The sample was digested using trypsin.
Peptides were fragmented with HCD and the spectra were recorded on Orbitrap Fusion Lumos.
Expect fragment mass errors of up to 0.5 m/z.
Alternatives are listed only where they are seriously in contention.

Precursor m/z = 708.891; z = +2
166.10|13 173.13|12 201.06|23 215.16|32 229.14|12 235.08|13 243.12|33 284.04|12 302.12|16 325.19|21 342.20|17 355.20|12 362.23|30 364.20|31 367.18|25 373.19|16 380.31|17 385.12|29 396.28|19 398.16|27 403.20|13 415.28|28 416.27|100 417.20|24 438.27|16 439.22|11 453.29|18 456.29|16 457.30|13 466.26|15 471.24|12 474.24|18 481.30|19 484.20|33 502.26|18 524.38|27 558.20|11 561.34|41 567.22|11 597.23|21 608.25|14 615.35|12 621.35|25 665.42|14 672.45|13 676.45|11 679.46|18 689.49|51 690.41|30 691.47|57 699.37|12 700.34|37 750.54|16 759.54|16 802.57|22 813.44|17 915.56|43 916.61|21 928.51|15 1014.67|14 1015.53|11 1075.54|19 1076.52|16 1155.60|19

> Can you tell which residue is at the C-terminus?
It is phenylalanine (F).

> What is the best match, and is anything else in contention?
EGDTVLIKPNLAF
Assignment confidence: 99%
Runners-up: nothing close

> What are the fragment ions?
y1 166.10
y5 561.34
y6 689.49
y7 802.57
y8 915.56
y9 1014.67
b3 302.12
b4 403.20
b5 502.26
b6 615.35
y6-NH3 672.45
b3-H2O 284.04
b4-H2O 385.12
b5-H2O 484.20
a5 474.24
precursor-H2O²⁺ 700.34
y6 13C 690.41
y8 13C 916.61
y9 13C 1015.53

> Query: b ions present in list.
b3, b4, b5 and b6.

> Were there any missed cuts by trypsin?
No missed sites.